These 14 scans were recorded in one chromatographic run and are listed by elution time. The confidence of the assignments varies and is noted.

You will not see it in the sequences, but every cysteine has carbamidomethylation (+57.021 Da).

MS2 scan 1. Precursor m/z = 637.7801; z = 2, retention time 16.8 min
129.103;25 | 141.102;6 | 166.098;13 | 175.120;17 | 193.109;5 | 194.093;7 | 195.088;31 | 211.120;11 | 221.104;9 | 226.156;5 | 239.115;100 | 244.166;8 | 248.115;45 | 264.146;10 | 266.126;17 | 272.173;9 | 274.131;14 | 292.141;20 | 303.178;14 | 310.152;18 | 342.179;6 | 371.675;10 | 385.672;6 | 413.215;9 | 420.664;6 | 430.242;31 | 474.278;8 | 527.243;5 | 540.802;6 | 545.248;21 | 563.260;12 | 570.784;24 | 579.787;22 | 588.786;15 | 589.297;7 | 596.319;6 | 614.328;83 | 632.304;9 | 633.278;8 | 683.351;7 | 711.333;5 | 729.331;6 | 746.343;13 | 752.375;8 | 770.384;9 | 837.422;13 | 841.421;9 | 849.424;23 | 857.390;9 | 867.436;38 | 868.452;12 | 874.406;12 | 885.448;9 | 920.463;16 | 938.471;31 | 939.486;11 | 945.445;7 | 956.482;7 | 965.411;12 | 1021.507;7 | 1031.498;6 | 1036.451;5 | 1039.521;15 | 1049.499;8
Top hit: HTAPSS[Phospho]PSPGTR (good, 95%)
Residues whose order the peaks leave open: H1-T2, P4-S6, P7-S8, P9-T11
What each peak is: 175.120 is y1; 211.120 is a2; 221.104 is b2-H2O; 239.115 is b2; 292.141 is b3-H2O; 310.152 is b3; 342.179 is y7-H3PO4^2; 413.215 is y4-NH3; 430.242 is y4; 563.260 is b6-H3PO4; 596.319 is y6-H2O; 614.328 is y6; 683.351 is y7-H3PO4; 770.384 is y8-H3PO4; 867.436 is y9-H3PO4; 938.471 is y10-H3PO4; 965.411 is y9; 1036.451 is y10; 1039.521 is y11-H3PO4

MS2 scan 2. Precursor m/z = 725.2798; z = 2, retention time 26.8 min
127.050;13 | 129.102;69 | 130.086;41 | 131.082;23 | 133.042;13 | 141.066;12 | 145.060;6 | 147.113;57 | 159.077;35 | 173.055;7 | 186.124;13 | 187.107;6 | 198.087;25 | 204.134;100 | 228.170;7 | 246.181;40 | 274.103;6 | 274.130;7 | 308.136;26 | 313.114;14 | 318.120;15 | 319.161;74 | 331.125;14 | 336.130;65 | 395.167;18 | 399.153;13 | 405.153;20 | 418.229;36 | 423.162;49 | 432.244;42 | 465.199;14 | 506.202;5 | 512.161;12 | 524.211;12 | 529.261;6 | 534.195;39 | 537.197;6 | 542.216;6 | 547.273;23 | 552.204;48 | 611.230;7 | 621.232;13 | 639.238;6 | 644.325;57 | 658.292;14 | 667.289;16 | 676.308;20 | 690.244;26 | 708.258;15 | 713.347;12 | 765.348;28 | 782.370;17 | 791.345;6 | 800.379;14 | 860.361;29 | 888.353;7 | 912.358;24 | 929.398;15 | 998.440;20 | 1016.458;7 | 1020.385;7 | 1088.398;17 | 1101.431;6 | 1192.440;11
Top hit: [Gln->pyro-Glu]-QSHSESS[Phospho]PDGEVK (firm, 98%)
Residues whose order the peaks leave open: Q1-H3, G10-E11
What each peak is: 129.102 is y1-H2O; 130.086 is y1-NH3; 145.060 is int DG-CO; 147.113 is y1; 173.055 is int DG; 228.170 is y2-H2O; 246.181 is y2; 308.136 is a3; 318.120 is b3-H2O; 336.130 is b3; 395.167 is a4; 399.153 is int PDGE; 405.153 is b4-H2O; 423.162 is b4; 432.244 is y4; 524.211 is a5; 529.261 is y5-H2O; 534.195 is b5-H2O; 547.273 is y5; 552.204 is b5; 621.232 is b6-H2O; 639.238 is b6; 644.325 is y6; 708.258 is b7-H3PO4; 713.347 is y7-H3PO4; 800.379 is y8-H3PO4; 1016.458 is y10-H3PO4

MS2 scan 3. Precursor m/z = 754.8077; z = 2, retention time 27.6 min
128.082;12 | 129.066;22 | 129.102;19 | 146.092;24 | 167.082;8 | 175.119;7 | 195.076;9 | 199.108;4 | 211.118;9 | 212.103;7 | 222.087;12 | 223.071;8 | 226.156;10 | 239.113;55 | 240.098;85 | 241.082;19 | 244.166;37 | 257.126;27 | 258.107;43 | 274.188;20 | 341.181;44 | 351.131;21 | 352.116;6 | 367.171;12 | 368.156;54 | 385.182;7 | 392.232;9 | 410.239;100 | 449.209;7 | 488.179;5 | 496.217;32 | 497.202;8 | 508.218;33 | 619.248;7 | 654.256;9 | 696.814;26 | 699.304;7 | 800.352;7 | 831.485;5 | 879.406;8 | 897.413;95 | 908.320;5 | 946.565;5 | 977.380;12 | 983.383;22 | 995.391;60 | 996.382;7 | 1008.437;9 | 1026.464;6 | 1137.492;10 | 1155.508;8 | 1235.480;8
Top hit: QQQEPTCEPS[Phospho]PK (firm, 99%)
Residues whose order the peaks leave open: P5-E8, P9-S10, P11-K12
What each peak is: 129.102 is y1-H2O; 199.108 is int PT; 226.156 is y2-H2O; 239.113 is b2-H2O; 240.098 is b2-NH3; 244.166 is y2; 257.126 is b2; 258.107 is int QE; 367.171 is b3-H2O; 368.156 is b3-NH3; 385.182 is b3; 410.239 is y4-H3PO4; 449.209 is y8-H3PO4^2; 488.179 is int EPTC; 496.217 is b4-H2O; 497.202 is b4-NH3; 508.218 is y4; 619.248 is y5-H2O; 897.413 is y8-H3PO4; 977.380 is y8-H2O; 983.383 is b8-H2O; 995.391 is y8; 1026.464 is y9-H3PO4

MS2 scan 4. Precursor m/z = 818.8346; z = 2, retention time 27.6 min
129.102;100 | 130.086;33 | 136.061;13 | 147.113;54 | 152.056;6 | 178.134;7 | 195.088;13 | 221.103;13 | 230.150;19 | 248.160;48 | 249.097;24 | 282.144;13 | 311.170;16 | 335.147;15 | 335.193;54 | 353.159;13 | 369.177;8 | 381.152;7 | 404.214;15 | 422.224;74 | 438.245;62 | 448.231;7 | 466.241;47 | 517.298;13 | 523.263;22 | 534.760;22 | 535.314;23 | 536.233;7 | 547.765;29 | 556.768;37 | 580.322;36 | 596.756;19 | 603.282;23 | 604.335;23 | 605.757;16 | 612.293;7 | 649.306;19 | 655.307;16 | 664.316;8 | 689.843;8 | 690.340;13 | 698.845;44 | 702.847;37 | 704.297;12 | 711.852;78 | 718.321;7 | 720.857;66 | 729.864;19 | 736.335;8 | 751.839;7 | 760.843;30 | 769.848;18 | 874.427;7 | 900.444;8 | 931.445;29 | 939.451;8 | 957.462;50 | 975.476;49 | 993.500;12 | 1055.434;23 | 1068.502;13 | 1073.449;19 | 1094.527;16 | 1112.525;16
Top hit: ISQHGGS[Phospho]STS[Phospho]LSSTK (tentative, 45%) or ISQHGGSS[Phospho]TS[Phospho]LSSTK (speculative, 25%) or ISQHGGSST[Phospho]S[Phospho]LSSTK (speculative, 10%) or ISQHGGS[Phospho]ST[Phospho]SLSSTK (speculative, 5%) or something unlisted (speculative, 15%)
What each peak is (first sequence): 129.102 is y1-H2O; 130.086 is y1-NH3; 147.113 is y1; 230.150 is y2-H2O; 248.160 is y2; 311.170 is b3-H2O; 335.147 is int SQH-H2O; 335.193 is y3; 353.159 is int SQH; 404.214 is y4-H2O; 422.224 is y4; 438.245 is a4; 448.231 is b4-H2O; 466.241 is b4; 517.298 is y5-H2O; 523.263 is b5; 535.314 is y5; 604.335 is y6-H3PO4; 605.757 is y12-H3PO4^2; 649.306 is b7-H3PO4; 736.335 is b8-H3PO4; 769.848 is precursor-H3PO4^2; 1073.449 is y11-H3PO4

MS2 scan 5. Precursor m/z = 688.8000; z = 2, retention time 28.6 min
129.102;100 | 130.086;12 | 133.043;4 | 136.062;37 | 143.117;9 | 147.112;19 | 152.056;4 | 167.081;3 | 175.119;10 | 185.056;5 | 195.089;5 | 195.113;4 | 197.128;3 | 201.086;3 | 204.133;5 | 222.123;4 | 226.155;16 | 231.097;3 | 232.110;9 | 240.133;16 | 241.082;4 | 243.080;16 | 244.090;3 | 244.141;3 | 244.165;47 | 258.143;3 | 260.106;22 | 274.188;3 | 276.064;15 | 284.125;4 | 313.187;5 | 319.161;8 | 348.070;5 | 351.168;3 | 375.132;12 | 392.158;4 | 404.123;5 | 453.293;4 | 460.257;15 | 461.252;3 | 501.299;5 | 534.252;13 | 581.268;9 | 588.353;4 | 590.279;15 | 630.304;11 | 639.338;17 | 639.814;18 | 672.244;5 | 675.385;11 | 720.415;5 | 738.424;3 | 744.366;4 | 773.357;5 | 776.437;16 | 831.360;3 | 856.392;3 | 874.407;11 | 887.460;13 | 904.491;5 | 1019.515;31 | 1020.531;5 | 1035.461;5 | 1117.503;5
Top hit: VCDQTSKFS[Phospho]PK (firm, 99%)
Residues whose order the peaks leave open: V1-C2, S6-S9
What each peak is: 129.102 is y1-H2O; 130.086 is y1-NH3; 133.043 is imm(C(cam)); 147.112 is y1; 226.155 is y2-H2O; 232.110 is a2; 244.165 is y2; 260.106 is b2; 276.064 is int CD; 313.187 is y3-H3PO4; 375.132 is b3; 404.123 is int CDQ; 460.257 is y4-H3PO4; 588.353 is y5-H3PO4; 590.279 is y10-H3PO4^2; 639.814 is precursor-H3PO4^2; 675.385 is y6-H3PO4; 773.357 is y6; 856.392 is y7-H2O; 874.407 is y7; 904.491 is y8-H3PO4; 1019.515 is y9-H3PO4; 1035.461 is b9-H3PO4

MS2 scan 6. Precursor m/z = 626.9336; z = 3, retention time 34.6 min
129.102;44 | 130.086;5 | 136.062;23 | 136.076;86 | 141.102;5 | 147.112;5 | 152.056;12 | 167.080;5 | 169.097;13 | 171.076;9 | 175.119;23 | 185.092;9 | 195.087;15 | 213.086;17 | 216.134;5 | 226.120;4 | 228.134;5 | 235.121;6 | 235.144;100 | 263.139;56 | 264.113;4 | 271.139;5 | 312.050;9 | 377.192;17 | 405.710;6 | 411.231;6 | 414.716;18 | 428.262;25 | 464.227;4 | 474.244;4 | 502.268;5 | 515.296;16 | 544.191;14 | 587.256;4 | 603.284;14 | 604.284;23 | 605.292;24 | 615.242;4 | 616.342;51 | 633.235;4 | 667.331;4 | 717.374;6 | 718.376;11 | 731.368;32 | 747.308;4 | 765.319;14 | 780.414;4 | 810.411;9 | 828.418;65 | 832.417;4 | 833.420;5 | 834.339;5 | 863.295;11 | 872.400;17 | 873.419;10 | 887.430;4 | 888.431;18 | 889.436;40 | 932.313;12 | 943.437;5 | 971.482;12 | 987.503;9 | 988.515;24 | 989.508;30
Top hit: HGS[Phospho]LSADDSTPDTSPGVR (good, 85%) or HGSLS[Phospho]ADDSTPDTSPGVR (speculative, 15%)
Residues whose order the peaks leave open: H1-G2, S3-A6, S9-T10, P15-V17
What each peak is (first sequence): 175.119 is y1; 195.087 is b2; 264.113 is b3-H3PO4; 377.192 is b4-H3PO4; 405.710 is y8-H2O^2; 411.231 is y4-NH3; 414.716 is y8^2; 428.262 is y4; 464.227 is b5-H3PO4; 515.296 is y5; 544.191 is b5-H2O; 616.342 is y6; 633.235 is b6; 731.368 is y7; 765.319 is b8-H3PO4; 810.411 is y8-H2O; 828.418 is y8; 834.339 is y16-NH3^2; 863.295 is b8; 932.313 is b9-H2O

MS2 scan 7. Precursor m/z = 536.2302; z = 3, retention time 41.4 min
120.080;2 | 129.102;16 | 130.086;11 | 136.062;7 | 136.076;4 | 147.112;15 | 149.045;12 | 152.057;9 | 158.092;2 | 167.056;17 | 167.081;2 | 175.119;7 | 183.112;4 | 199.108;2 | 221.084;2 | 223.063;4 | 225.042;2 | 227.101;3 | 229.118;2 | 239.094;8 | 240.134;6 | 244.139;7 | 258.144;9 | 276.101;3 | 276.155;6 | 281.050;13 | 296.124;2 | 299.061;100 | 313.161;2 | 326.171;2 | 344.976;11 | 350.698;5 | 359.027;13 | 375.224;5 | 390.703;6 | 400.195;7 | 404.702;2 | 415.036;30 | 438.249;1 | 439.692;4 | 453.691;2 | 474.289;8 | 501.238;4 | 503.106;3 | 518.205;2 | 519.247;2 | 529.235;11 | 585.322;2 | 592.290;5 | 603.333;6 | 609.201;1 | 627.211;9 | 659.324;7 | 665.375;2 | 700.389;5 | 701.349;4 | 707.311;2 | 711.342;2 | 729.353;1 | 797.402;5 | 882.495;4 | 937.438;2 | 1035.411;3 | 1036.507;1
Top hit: RSS[Phospho]SELS[Phospho]PEVVEK (fair, 75%) or RSSS[Phospho]ELS[Phospho]PEVVEK (speculative, 15%) or RS[Phospho]SSELS[Phospho]PEVVEK (speculative, 10%)
What each peak is (first sequence): 129.102 is y1-H2O; 130.086 is y1-NH3; 147.112 is y1; 244.139 is b2; 258.144 is y2-H2O; 276.155 is y2; 313.161 is b3-H3PO4; 326.171 is int PEV; 350.698 is y6^2; 375.224 is y3; 400.195 is b4-H3PO4; 453.691 is b8-H3PO4^2; 474.289 is y4; 518.205 is b9-H3PO4^2; 529.235 is b5-H3PO4; 585.322 is y5-H2O; 603.333 is y5; 609.201 is b5-H2O; 627.211 is b5; 700.389 is y6; 882.495 is y8-H3PO4; 1035.411 is b9-H3PO4

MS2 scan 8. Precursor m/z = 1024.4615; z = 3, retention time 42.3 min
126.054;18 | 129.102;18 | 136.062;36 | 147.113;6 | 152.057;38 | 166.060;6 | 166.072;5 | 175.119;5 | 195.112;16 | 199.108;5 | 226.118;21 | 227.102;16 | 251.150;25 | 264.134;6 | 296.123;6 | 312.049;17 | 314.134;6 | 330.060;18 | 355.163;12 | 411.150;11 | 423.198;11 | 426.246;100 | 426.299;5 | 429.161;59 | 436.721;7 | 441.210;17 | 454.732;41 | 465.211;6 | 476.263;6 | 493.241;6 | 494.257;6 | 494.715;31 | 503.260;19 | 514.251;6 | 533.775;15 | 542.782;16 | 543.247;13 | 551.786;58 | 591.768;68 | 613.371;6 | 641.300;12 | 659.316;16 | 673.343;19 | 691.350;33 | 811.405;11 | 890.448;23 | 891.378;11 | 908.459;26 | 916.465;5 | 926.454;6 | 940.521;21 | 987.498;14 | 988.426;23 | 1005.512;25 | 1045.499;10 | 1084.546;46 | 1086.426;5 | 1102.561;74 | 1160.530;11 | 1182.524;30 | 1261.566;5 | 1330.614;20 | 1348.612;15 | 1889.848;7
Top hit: IHPQSQPQEDTSPESDIPPPPNSS[Phospho]PPGR (fair, 80%) or IHPQSQPQEDTSPESDIPPPPNS[Phospho]SPPGR (speculative, 15%)
What each peak is (first sequence): 175.119 is y1; 195.112 is int PP; 199.108 is int PE-CO; 226.118 is int PQ; 227.102 is int PE; 251.150 is b2; 296.123 is int SPE-H2O; 314.134 is int SPE; 355.163 is int PQE; 426.246 is y4; 429.161 is int PESD; 441.210 is int PQSQ; 476.263 is b4; 493.241 is int PPPNS; 494.257 is y10-H3PO4^2; 494.715 is y9^2; 503.260 is int PPPPN; 514.251 is b9-H2O^2; 542.782 is y11-H3PO4^2; 543.247 is y10^2; 591.768 is y11^2; 673.343 is b6-H2O; 691.350 is b6; 890.448 is y9-H3PO4; 891.378 is y8; 916.465 is b8; 987.498 is y10-H3PO4; 988.426 is y9; 1045.499 is b9; 1084.546 is y11-H3PO4; 1160.530 is b10; 1182.524 is y11; 1261.566 is b11; 1330.614 is b12-H2O; 1348.612 is b12; 1889.848 is b17

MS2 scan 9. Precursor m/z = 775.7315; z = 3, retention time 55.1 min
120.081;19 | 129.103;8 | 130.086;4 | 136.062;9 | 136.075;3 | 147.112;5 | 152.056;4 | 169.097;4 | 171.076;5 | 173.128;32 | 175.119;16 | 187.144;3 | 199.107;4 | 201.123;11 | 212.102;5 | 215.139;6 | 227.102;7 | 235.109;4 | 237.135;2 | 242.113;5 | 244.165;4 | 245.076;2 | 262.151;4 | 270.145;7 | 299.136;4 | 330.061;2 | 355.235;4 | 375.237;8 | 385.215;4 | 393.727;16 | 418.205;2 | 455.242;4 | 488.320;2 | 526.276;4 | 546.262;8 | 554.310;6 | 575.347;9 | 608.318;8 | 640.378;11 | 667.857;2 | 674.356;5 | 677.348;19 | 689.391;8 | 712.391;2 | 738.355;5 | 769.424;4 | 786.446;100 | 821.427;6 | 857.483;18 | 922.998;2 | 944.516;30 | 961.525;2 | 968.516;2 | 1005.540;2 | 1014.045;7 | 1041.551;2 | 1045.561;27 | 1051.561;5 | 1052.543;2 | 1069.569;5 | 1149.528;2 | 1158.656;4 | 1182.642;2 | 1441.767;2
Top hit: SIS[Phospho]LTRPGSSTLTSAPNSILSR (good, 95%)
Residues whose order the peaks leave open: S1-I2, S3-L4, T5-R6, G8-T11
What each peak is: 169.097 is int AP; 173.128 is a2; 175.119 is y1; 187.144 is int LT-CO; 201.123 is b2; 212.102 is int PN; 215.139 is int LT; 242.113 is int PGS; 262.151 is y2; 270.145 is b3-H3PO4; 299.136 is int PNS; 375.237 is y3; 385.215 is y7-NH3^2; 393.727 is y7^2; 418.205 is b7^2; 488.320 is y4; 575.347 is y5; 640.378 is b6-H3PO4; 689.391 is y6; 738.355 is b6; 769.424 is y7-NH3; 786.446 is y7; 857.483 is y8; 922.998 is y18^2; 944.516 is y9; 968.516 is b10-H3PO4; 1014.045 is y20-H3PO4^2; 1045.561 is y10; 1069.569 is b11-H3PO4; 1149.528 is b11-H2O; 1158.656 is y11; 1182.642 is b12-H3PO4; 1441.767 is b15-H3PO4

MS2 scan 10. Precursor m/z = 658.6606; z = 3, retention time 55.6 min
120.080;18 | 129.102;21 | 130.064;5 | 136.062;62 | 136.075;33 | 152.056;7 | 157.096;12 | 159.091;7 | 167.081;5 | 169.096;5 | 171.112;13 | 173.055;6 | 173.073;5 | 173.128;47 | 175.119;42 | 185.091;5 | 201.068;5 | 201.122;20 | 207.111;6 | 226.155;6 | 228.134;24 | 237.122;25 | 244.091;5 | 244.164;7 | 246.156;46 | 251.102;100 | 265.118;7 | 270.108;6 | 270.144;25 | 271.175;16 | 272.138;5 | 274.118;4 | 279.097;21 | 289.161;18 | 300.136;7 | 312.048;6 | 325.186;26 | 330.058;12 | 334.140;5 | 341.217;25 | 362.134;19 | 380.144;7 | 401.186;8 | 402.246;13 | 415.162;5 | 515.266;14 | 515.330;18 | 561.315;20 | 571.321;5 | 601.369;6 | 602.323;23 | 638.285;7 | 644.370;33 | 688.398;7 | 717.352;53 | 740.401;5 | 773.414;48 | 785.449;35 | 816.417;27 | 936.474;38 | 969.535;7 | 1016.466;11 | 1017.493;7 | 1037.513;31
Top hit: LGGAPTGQGVS[Phospho]PSPSAILER (good, 85%) or something unlisted (speculative, 15%)
Residues whose order the peaks leave open: L1-G2, A4-S11, P12-S13, A16-E19
What each peak is: 171.112 is b2; 175.119 is y1; 228.134 is b3; 601.369 is y5; 688.398 is y6; 785.449 is y7; 969.535 is y9

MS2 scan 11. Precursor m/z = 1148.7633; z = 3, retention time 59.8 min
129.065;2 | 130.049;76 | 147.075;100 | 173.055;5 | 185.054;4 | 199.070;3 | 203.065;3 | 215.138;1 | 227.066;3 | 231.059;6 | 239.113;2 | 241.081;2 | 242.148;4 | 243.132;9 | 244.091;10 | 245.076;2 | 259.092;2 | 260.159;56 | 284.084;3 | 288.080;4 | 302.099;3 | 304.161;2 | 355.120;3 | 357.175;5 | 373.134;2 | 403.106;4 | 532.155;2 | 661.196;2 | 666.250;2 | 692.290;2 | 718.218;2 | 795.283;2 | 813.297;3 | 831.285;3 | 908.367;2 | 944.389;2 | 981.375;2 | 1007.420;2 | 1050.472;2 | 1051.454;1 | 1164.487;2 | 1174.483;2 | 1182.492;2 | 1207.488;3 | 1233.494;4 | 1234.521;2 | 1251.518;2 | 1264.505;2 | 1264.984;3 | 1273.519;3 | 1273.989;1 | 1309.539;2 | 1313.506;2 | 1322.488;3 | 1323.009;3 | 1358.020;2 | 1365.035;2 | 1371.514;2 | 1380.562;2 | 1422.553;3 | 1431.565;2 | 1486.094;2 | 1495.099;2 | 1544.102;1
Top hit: DDGDEEGLLTHS[Phospho]EEELEHS[Phospho]QDTDAEDGALQ (tentative, 40%) or DDGDEEGLLTHS[Phospho]EEELEHSQDT[Phospho]DAEDGALQ (speculative, 25%) or DDGDEEGLLTHSEEELEHS[Phospho]QDT[Phospho]DAEDGALQ (speculative, 15%) or DDGDEEGLLT[Phospho]HSEEELEHS[Phospho]QDTDAEDGALQ (speculative, 5%)
What each peak is (first sequence): 129.065 is y1-H2O; 130.049 is y1-NH3; 147.075 is y1; 173.055 is int DG; 203.065 is a2; 215.138 is int LT; 227.066 is int DE-H2O; 231.059 is b2; 239.113 is int TH; 241.081 is int EE-H2O; 242.148 is y2-H2O; 243.132 is y2-NH3; 244.091 is int QD; 245.076 is int DE; 259.092 is int EE; 260.159 is y2; 284.084 is int GDE-H2O; 288.080 is b3; 302.099 is int GDE; 357.175 is int DGAL; 373.134 is int AEDG; 403.106 is b4; 532.155 is b5; 661.196 is b6; 666.250 is b12-H2O^2; 718.218 is b7; 795.283 is b14-H2O^2; 813.297 is b8-H2O; 831.285 is b8; 944.389 is b9; 1164.487 is b11-H2O; 1182.492 is b11; 1251.518 is b12-H3PO4; 1264.984 is b22-H3PO4^2; 1322.488 is b23-H3PO4^2; 1358.020 is b24-H3PO4^2; 1380.562 is b13-H3PO4; 1422.553 is b25-H3PO4^2; 1544.102 is b28-H3PO4^2

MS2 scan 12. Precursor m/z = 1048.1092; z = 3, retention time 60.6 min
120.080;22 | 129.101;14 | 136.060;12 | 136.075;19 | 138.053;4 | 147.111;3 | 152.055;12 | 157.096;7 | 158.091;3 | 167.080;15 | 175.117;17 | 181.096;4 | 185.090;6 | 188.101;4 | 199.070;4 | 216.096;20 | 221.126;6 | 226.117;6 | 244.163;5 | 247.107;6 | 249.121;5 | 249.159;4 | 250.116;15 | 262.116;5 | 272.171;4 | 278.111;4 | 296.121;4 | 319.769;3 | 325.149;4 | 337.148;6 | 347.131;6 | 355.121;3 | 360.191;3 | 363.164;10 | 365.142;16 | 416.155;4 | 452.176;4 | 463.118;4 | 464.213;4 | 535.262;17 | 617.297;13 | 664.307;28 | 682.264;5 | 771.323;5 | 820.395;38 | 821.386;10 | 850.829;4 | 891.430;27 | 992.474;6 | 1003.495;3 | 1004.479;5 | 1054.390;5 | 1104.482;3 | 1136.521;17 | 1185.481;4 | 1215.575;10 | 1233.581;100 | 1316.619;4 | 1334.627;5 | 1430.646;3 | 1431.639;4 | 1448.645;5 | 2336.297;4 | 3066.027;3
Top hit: ES[Phospho]PSSTEADGELYTFNTPSGTAGVETQMR (fair, 75%) or ESPS[Phospho]STEADGELYTFNTPSGTAGVETQMR (speculative, 10%) or something unlisted (speculative, 15%)
What each peak is (first sequence): 120.080 is imm(F); 129.101 is int GV-CO; 136.075 is imm(Y); 157.096 is int GV; 158.091 is y1-NH3; 167.080 is int PS-H2O; 175.117 is y1; 185.090 is int PS; 188.101 is int NT-CO; 199.070 is b2-H3PO4; 216.096 is int NT; 221.126 is int TF-CO; 249.121 is int TF; 262.116 is int FN; 296.121 is b3-H3PO4; 363.164 is int TFN; 463.118 is b4-H2O; 464.213 is int TFNT; 535.262 is y4; 617.297 is y12^2; 664.307 is y5; 820.395 is y7; 891.430 is y8; 992.474 is y9; 1136.521 is y11; 1185.481 is b12-H3PO4; 1215.575 is y12-H2O; 1233.581 is y12; 1316.619 is y13-H2O; 1334.627 is y13; 1430.646 is y14-H2O; 1431.639 is y14-NH3

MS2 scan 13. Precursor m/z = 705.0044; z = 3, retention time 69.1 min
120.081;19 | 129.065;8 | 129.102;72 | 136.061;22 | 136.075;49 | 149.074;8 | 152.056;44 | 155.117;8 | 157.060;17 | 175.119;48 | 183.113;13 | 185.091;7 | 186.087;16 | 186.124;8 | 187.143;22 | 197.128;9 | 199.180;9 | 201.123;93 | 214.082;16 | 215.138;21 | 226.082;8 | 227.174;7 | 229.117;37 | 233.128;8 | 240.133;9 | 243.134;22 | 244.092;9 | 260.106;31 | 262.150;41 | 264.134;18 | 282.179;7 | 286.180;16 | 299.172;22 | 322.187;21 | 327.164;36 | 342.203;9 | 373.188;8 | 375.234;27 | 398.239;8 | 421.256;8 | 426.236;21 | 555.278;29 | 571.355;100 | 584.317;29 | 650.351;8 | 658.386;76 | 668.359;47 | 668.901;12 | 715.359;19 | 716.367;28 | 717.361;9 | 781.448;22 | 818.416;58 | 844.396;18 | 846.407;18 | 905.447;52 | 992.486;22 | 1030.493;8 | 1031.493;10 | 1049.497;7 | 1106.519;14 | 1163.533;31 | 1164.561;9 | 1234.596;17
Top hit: SGS[Phospho]IVELLAGGGSSCSPVLSR (fair, 65%) or S[Phospho]GSIVELLAGGGSSCSPVLSR (speculative, 35%)
What each peak is (first sequence): 129.065 is int AG; 175.119 is y1; 183.113 is int LS-H2O; 185.091 is int SP; 186.087 is int AGG; 197.128 is int PV; 199.180 is int LL-CO; 201.123 is int LS; 214.082 is b3-H3PO4; 215.138 is int EL-CO; 227.174 is int LL; 229.117 is int VE; 243.134 is int EL; 262.150 is y2; 286.180 is y5^2; 299.172 is int LAGG; 327.164 is b4-H3PO4; 342.203 is int IVE; 375.234 is y3; 426.236 is b5-H3PO4; 555.278 is b6-H3PO4; 571.355 is y5; 658.386 is y6; 668.359 is b7-H3PO4; 781.448 is b8-H3PO4; 818.416 is y7; 905.447 is y8; 992.486 is y9; 1031.493 is y10-H2O; 1049.497 is y10; 1106.519 is y11; 1163.533 is y12

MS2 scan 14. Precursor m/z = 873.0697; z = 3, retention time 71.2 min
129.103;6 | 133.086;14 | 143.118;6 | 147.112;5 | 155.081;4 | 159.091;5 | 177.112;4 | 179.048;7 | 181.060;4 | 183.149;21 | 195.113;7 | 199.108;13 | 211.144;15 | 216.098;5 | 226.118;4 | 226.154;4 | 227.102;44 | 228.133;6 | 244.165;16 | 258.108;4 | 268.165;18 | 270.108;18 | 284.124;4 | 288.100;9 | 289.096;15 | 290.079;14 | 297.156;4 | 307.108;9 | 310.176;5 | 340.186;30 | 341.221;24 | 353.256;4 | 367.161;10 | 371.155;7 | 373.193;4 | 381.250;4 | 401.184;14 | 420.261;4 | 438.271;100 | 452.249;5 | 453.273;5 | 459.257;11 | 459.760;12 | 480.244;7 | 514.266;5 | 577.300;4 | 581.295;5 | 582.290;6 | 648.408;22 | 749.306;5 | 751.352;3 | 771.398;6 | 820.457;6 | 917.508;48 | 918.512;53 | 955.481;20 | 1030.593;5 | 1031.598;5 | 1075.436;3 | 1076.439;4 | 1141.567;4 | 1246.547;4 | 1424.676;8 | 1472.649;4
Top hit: S[Phospho]MSLIPTSPQAPGEWPSPEELGAR (tentative, 55%) or SMSLIPTS[Phospho]PQAPGEWPSPEELGAR (speculative, 15%) or SMS[Phospho]LIPTSPQAPGEWPSPEELGAR (speculative, 15%) or something unlisted (speculative, 15%)
What each peak is (first sequence): 159.091 is imm(W); 288.100 is b3-H3PO4; 401.184 is b4-H3PO4; 514.266 is b5-H3PO4; 771.398 is y7; 955.481 is y9; 1141.567 is y10; 1424.676 is y13

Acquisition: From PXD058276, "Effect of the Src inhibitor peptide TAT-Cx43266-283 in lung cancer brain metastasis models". The specimen is from Mus musculus. Experimental condition: extract: phosphopeptides (titanium dioxide enrichment). Cleaved with trypsin. The measurements were made on Q Exactive.